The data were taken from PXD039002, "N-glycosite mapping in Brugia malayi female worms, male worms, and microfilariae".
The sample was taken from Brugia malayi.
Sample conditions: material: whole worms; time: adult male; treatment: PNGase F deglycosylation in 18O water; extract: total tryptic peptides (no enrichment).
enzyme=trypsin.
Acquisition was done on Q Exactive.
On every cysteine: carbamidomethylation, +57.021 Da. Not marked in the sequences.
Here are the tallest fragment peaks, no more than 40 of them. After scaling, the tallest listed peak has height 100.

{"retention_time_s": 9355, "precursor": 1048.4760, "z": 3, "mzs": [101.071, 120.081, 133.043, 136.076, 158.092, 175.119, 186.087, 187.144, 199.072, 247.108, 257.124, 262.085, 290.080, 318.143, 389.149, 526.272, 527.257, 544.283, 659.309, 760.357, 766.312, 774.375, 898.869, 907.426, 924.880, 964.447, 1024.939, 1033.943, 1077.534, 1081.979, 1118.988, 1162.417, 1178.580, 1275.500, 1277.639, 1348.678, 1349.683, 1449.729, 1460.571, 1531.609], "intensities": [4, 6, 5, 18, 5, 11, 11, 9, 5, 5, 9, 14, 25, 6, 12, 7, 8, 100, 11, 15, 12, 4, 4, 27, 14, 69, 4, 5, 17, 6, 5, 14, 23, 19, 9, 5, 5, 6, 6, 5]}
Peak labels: [(175.119, "y1 +R"), (544.283, "y5"), (659.309, "y6 +D"), (760.357, "y7 +T"), (907.426, "y8 +F"), (964.447, "y9 +G"), (1077.534, "y10 +I"), (1178.580, "y11 +T"), (1277.639, "y12 +V"), (1348.678, "y13 +A"), (1449.729, "y14 +T"), (290.080, "b2 +CE"), (389.149, "b3 +V"), (1162.417, "b10"), (1275.500, "b11 +I"), (1460.571, "b13 +GQ"), (1531.609, "b14 +A"), (158.092, "y1-NH3"), (526.272, "y5-H2O"), (527.257, "y5-NH3"), (133.043, "a1"), (262.085, "a2"), (186.087, "int GQ"), (257.124, "int GQA"), (101.071, "immonium Q"), (120.081, "immonium F"), (136.076, "immonium Y"), (1349.683, "y13 M+1")]
Leading candidate: CEVEDDDGELIGQAYTAVTIGFTDPSNAR (0.99)
Modifications: only the fixed ones | Monoisotopic mass: 3142.4037 Da | Precursor error: +0.8 ppm | Bonds covered: 17 of 28 | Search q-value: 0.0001 | From protein: UNC-52/Perlecan, putative (Bm8494, A0A4E9FES7) | Location: 2337-2365